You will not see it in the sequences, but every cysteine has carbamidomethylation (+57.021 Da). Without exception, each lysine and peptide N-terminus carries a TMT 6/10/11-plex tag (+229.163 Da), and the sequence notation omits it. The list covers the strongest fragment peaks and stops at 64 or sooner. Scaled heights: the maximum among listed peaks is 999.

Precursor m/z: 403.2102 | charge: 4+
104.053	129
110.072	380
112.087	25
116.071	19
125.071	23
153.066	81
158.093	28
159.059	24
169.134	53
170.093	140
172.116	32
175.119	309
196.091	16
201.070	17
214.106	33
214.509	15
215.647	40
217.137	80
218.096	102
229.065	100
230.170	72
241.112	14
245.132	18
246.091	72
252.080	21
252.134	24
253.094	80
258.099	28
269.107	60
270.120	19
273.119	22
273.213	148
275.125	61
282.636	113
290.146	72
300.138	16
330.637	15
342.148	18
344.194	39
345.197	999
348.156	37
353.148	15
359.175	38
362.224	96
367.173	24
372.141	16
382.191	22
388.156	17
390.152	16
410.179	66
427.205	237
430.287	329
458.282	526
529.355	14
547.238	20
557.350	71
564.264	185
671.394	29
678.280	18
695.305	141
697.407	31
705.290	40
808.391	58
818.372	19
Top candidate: DIVNMLMHHDR (99%)
Precursor error: +3.1 ppm
Matched intensity: 80%
Cleavages seen: 10 of 10
Order not fixed by the main ion series: none
Ions assigned:
immonium M	104.053
immonium H	110.072
immonium R-NH3	112.087
y1-NH3	158.093
y1	175.119
y3++	214.106
ML-CO internal	217.137
NM-CO internal	218.096
cleaved tag	230.170
MH-CO internal	241.112
ML internal	245.132
NM internal	246.091
HD internal	253.094
MH internal	269.107
y2-NH3	273.119
HH internal	275.125
y4++	282.636
y2	290.146
b1	345.197
y5++	348.156
NML internal	359.175
LMH internal	382.191
HHD internal	390.152
y3-NH3	410.179
y3	427.205
a2	430.287
b2	458.282
a3	529.355
y4-NH3	547.238
b3	557.350
y4	564.264
b4	671.394
y5-NH3	678.280
y5	695.305
y6	808.391

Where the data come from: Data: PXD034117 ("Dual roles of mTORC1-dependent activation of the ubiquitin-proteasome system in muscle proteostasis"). The sample under study is from Mus musculus. The peptides come from proteins digested with trypsin. Acquired on Q Exactive HF.